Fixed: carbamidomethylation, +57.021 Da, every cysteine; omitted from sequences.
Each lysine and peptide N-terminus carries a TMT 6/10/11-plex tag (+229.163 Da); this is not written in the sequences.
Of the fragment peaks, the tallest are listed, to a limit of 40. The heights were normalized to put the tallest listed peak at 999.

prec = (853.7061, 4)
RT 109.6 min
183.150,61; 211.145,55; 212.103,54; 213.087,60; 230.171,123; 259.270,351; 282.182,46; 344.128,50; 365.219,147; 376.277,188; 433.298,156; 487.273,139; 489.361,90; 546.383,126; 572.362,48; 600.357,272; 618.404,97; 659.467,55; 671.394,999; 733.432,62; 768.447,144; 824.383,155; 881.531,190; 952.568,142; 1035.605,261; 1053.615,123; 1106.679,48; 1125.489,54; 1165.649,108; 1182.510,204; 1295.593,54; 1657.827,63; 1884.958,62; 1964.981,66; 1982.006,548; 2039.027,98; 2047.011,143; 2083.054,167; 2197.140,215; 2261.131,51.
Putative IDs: {"EQLAPLATVITPNLFEASQLSGM(+15.99)DELK + a sodium ion in place of a proton (+21.982 Da) (site open)": "40%", "something else": "60%"}
Observed mass: 3410.795 Da
Labelled peaks:
183.150,61 [internal PL-CO]; 211.145,55 [internal PL]; 212.103,54 [internal PN]; 213.087,60 [unassigned]; 230.171,123 [whole tag]; 259.270,351 [unassigned]; 282.182,46 [internal LAP]; 344.128,50 [unassigned]; 365.219,147 [unassigned]; 376.277,188 [y1]; 433.298,156 [unassigned]; 487.273,139 [b2]; 489.361,90 [y2]; 546.383,126 [unassigned]; 572.362,48 [a3]; 600.357,272 [b3]; 618.404,97 [y3]; 659.467,55 [unassigned]; 671.394,999 [b4]; 733.432,62 [y4]; 768.447,144 [b5]; 824.383,155 [unassigned]; 881.531,190 [b6]; 952.568,142 [b7]; 1035.605,261 [b8-H2O]; 1053.615,123 [b8]; 1106.679,48 [unassigned]; 1125.489,54 [unassigned]; 1165.649,108 [unassigned]; 1182.510,204 [unassigned]; 1295.593,54 [unassigned]; 1657.827,63 [y13-CH4SO]; 1884.958,62 [y15-CH4SO]; 1964.981,66 [unassigned]; 1982.006,548 [y16-CH4SO]; 2039.027,98 [unassigned]; 2047.011,143 [unassigned]; 2083.054,167 [y17-CH4SO]; 2197.140,215 [unassigned]; 2261.131,51 [unassigned].

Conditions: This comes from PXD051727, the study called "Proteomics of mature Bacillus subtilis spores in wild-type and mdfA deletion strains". The sample material stems from Bacillus subtilis PY79. The sample: strain: PY79; material: mature spores; extract: high pH reversed-phase peptide fraction; fraction: 5. Cleavage enzyme: trypsin. MS used: Orbitrap Fusion.